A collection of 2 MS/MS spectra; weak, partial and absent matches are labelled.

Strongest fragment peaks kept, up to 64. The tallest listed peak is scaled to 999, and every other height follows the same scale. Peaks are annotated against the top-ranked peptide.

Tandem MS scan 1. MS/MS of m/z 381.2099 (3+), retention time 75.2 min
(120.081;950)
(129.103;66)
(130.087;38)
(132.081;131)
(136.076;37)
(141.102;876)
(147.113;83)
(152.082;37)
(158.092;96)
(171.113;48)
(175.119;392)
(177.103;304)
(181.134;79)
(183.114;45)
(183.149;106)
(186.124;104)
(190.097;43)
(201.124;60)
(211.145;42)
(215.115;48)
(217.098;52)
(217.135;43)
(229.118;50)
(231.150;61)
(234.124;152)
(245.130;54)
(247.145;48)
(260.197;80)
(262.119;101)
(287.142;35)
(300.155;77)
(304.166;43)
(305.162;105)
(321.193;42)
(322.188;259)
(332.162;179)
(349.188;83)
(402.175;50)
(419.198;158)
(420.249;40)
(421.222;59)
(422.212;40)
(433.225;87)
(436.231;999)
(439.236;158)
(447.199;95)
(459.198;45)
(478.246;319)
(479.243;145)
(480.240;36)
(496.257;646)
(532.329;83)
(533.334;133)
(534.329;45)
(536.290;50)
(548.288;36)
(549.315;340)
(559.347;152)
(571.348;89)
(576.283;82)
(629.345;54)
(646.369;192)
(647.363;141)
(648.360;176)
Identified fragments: 175.119 is y1+ +R; 322.188 is y2+ +F; 436.231 is y3+ +N; 549.315 is y4+ +L; 646.369 is y5+ +P; 349.188 is b2+ +K(+57.02)Y; 496.257 is b3+ +F; 158.092 is y1-NH3+; 305.162 is y2-NH3+; 629.345 is y5-NH3+; 332.162 is b2-NH3+; 478.246 is b3-H2O+; 576.283 is b4-NH3+; 321.193 is a2+; 183.149 is internal-PL-CO; 211.145 is internal-PL; 217.135 is internal-FP-CO; 234.124 is internal-NF-CO; 245.130 is internal-FP; 262.119 is internal-NF; 120.081 is imm. F; 136.076 is imm. Y
Shortlist:
1. K(+57.02)YFPLNFR | 0.50
2. (+57.02)-KYFPLNFR | 0.35

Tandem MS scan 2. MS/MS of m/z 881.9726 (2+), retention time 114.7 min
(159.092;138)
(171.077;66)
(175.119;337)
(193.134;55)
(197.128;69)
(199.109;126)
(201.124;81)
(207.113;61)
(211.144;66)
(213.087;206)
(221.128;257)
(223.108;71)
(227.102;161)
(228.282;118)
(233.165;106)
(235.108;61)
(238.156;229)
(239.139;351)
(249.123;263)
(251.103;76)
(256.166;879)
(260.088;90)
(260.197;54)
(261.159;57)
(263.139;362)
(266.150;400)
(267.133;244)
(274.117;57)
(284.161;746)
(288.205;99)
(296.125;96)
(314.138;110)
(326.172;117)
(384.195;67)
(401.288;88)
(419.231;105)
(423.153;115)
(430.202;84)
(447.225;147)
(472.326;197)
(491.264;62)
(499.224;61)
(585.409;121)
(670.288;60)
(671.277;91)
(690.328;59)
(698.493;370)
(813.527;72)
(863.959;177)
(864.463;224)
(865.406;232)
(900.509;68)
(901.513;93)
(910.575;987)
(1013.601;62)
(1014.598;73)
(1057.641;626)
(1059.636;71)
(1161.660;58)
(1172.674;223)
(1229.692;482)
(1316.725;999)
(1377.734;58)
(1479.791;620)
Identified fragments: 175.119 is y1+ +R; 288.205 is y2+ +L; 401.288 is y3+ +L; 472.326 is y4+ +A; 585.409 is y5+ +L; 698.493 is y6+ +I; 813.527 is y7+ +D; 910.575 is y8+ +P; 1057.641 is y9+ +F; 1172.674 is y10+ +D; 1229.692 is y11+ +G; 1316.725 is y12+ +S; 1479.791 is y13+ +Y; 171.077 is b1+ +(+42.01)-Q; 284.161 is b2+ +L; 447.225 is b3+ +Y; 266.150 is b2-H2O+; 267.133 is b2-NH3+; 430.202 is b3-NH3+; 256.166 is a2+; 419.231 is a3+; 213.087 is internal-PD; 223.108 is internal-YS-CO; 251.103 is internal-YS; 260.088 is internal-SGD; 326.172 is internal-PDI; 423.153 is internal-YSGD
Shortlist:
1. (+42.01)-QLYSGDFPDILALLR | 0.75
2. something unlisted | 0.25

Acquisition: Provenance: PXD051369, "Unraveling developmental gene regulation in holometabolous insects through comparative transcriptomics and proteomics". The sample analysed here came from Bombyx mori. Developmental time course of the silkworm Bombyx mori covering egg, larval, pupal and adult stages, profiled by paired proteomics and 3' RNA-seq from the same whole-animal samples. Five pooled replicates per timepoint were measured by label-free single-shot proteomics to characterise stage-specific protein dynamics and compare them with transcripts and with Drosophila melanogaster. Conditions of this sample: material: whole animal; time: egg, freshly laid (white); stage: egg. The protein sample was treated with trypsin for digestion. Measured on Orbitrap Exploris 480 (HCD).